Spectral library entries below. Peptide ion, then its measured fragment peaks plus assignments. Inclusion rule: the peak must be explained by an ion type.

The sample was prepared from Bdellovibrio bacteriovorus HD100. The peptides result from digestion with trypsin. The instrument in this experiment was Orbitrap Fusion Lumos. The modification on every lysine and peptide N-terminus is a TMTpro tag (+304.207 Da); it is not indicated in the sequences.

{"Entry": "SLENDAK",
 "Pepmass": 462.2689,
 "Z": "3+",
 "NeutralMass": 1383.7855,
 "data": {"451.320": [1000, "y1"], "522.357": [360, "y2"], "305.214": [314, "whole tag"], "505.331": [217, "b2"], "637.383": [193, "y3"], "392.247": [158, "b1"], "634.373": [97, "b3"], "748.412": [46, "b4"], "862.458": [34, "y5-H2O"]}}
Match confidence: high

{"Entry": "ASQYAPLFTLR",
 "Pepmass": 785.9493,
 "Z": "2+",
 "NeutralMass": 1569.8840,
 "data": {"825.442": [1000, "b5"], "1195.646": [731, "y10"], "376.251": [532, "b1"], "754.405": [468, "b4"], "746.455": [467, "y6"], "591.341": [409, "b3"], "175.119": [357, "y1"], "980.555": [347, "y8"], "817.493": [294, "y7"], "729.428": [234, "y6-NH3"], "463.283": [218, "b2"], "1035.573": [214, "b7"], "1108.616": [208, "y9"], "348.256": [191, "a1"], "305.214": [173, "whole tag"], "776.942": [134, "p-H2O^2+"], "726.408": [126, "a4"], "1182.649": [97, "b8"], "372.223": [97, "y3-NH3"], "459.260": [93, "PLFT internal"], "536.318": [90, "y4"], "519.292": [88, "y4-NH3"], "563.345": [81, "a3"], "288.203": [80, "y2"], "271.176": [80, "y2-NH3"], "800.465": [80, "y7-NH3"], "1091.587": [76, "y9-NH3"], "389.249": [71, "y3"], "358.212": [71, "PLF internal"], "797.448": [70, "a5"]}}
Match confidence: high

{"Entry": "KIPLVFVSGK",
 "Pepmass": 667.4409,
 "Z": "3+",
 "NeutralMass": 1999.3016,
 "data": {"580.406": [1000, "b5^2+"], "595.373": [953, "y3"], "425.803": [936, "b2^2+"], "530.872": [898, "b4^2+"], "653.940": [596, "b6^2+"], "841.508": [552, "y5"], "369.262": [507, "b1^2+"], "1150.714": [461, "y8"], "508.341": [403, "y2"], "694.439": [385, "y4"], "737.516": [235, "b1"], "850.599": [220, "b2"], "940.576": [208, "y6"], "703.475": [187, "b7^2+"], "451.319": [136, "y1"], "305.214": [99, "whole tag"], "310.211": [87, "PLV internal"], "474.330": [86, "b3^2+"], "1060.735": [82, "b4"], "1263.791": [81, "y9"], "1159.801": [73, "b5"], "457.278": [59, "PLVF internal"], "1306.873": [55, "b6"], "746.989": [52, "b8^2+"], "211.144": [52, "IP internal"], "822.605": [42, "a2"], "1245.796": [35, "y9-H2O"], "709.524": [35, "a1"]}}
Match confidence: high